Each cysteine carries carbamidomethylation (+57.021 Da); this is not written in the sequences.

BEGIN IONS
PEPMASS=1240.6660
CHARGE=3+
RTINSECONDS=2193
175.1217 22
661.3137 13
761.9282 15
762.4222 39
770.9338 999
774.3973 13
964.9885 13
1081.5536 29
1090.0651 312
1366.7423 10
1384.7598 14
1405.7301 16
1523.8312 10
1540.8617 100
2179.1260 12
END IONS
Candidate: [+42.0106]-ALEVTKLAIEAGFRHIDSAHLYNNEEQVGLAIR (confidence 60%); or other (confidence 40%)
Assignments:
| m/z | ion |
|---|---|
| 1090.0651 | y_19^2 |
| 1081.5536 | y_19-NH3^2 |
| 175.1217 | y_1 |
| 1405.7301 | y_12 |
| 964.9885 | y_17^2 |
| 2179.1260 | y_19 |

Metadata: Source species: Homo sapiens. Protease: trypsin. Method used for fragmentation: HCD.